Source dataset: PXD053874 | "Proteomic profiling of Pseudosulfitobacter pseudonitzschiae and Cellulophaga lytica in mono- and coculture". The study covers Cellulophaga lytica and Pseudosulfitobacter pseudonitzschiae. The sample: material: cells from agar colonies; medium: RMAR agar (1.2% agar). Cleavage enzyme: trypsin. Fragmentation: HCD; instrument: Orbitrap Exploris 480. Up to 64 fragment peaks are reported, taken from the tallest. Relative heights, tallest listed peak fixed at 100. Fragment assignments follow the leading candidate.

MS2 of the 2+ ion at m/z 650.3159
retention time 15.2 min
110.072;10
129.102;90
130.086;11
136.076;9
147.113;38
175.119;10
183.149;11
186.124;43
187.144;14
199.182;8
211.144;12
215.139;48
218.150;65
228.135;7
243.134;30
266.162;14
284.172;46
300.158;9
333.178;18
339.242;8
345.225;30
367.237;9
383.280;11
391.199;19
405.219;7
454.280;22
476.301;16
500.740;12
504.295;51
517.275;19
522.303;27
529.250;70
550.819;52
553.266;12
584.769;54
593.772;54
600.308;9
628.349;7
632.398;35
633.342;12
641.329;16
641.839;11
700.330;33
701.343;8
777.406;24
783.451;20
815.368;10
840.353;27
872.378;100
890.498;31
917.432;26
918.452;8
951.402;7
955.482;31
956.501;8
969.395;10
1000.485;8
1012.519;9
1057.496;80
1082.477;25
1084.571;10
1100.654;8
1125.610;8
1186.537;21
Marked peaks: 147.113 (y1), 218.150 (y2), 333.178 (y3), 553.266 (y5), 700.330 (y6), 872.378 (y8), 500.740 (y9²⁺), 1057.496 (y10), 529.250 (y10²⁺), 1186.537 (y11), 593.772 (y11²⁺), 243.134 (b2), 300.158 (b3), 1082.477 (b10), 129.102 (y1-H2O), 130.086 (y1-NH3), 584.769 (y11-H2O²⁺), 215.139 (a2), 186.124 (int. GK), 136.076 (imm. Y)
Interpretation: IEGKGDFGYDAK - confident, 99%
PTMs: none; Chemical formula: C58H86N14O20; Precursor mass error: +2.3 ppm; Share of listed intensity explained: 52%; Bond coverage: 9 of 11; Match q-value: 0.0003; Protein: Chaperonin GroEL (groEL, F0RCC5); Specificity: one end was not made by the enzyme; Residues the ladder does not order: G5-D6, G8-Y9